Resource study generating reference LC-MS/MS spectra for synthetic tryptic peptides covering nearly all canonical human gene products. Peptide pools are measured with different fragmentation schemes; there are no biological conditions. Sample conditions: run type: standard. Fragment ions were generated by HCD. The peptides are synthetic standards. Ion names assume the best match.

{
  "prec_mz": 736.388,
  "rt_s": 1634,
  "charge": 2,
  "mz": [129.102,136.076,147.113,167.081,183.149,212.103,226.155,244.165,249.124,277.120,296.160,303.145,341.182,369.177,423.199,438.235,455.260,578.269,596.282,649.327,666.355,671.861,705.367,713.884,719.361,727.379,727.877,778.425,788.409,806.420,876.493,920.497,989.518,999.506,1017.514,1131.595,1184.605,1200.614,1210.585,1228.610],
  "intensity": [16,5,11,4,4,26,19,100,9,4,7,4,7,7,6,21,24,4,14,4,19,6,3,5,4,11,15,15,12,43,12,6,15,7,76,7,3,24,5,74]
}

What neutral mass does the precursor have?
From (m/z − 1.00728) × 2 we get 1470.761 Da.

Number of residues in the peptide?
The peptide has 12 residues.

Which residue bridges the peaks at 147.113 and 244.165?
The gap amounts to 97.052; the matching residue is proline (P) at residue mass 97.053.

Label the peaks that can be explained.
y1 +K (147.113), y2 +P (244.165), y4 +PN (455.260), y6 +PN (666.355), y8 +PI (876.493), y11^2 +FYR (671.861), b2 +EF (277.120), b4 +YR (596.282), b6 +PI (806.420), b8 +PN (1017.514), b10 +PN (1228.610), y1-H2O (129.102), y2-H2O (226.155), y3-NH3 (341.182), y4-NH3 (438.235), y6-NH3 (649.327), b4-H2O (578.269), b6-H2O (788.409), b8-H2O (999.506), a2 (249.124), a6 (778.425), a8 (989.518), a10 (1200.614), p-H2O^2 (727.379), p-NH3^2 (727.877), int(PN) (212.103), int(PNPN) (423.199), Y immonium (136.076)

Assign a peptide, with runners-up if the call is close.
{"EFYRPIPNPNPK": "secure, 99%"}